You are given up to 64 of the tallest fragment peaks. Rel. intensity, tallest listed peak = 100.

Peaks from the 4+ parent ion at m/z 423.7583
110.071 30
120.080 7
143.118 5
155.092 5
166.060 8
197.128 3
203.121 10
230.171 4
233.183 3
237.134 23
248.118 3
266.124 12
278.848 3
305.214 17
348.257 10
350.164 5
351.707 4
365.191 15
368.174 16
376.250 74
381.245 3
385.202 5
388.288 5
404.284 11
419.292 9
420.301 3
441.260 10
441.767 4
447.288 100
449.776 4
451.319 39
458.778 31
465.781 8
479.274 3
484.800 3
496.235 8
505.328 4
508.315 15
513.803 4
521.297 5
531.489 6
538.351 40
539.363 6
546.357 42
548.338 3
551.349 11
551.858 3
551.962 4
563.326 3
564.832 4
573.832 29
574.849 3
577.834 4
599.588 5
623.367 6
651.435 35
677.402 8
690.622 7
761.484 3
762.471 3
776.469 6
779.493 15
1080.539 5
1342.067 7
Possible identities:
  [+304.2071]-AAVMVHQLSK[+304.2071] (99%)
PTMs: a TMTpro tag on the N-terminus and a TMTpro tag on K10
Monoisotopic mass: 1691.0049 Da
Bonds covered: 9 of 9
Source protein: Catenin beta-1 (CTNNB1, P35222)
Peak assignments:
110.071	imm H
237.134	internal VH
266.124	internal HQ
305.214	cleaved tag
348.257	a1
365.191	internal VHQ
368.174	internal MVH
376.250	b1
381.245	y4-18^2+
419.292	a2
447.288	b2
449.776	y5-18^2+
451.319	y1
458.778	y5^2+
496.235	internal MVHQ
508.315	y6^2+
521.297	b7^2+
538.351	y2
546.357	b3
564.832	y7-18^2+
573.832	y7^2+
577.834	b8^2+
623.367	y8^2+
651.435	y3
677.402	b4
761.484	y4-18
762.471	y4-17
776.469	b5
779.493	y4

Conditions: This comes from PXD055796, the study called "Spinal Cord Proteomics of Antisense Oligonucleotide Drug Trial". The sample under study is from Homo sapiens. Sample details: run type: fraction series; material: spinal cord tissue; extract: high-pH reversed-phase peptide fraction; fraction: 23. Digestion protease: trypsin. Instrument = Orbitrap Astral; fragmentation = HCD.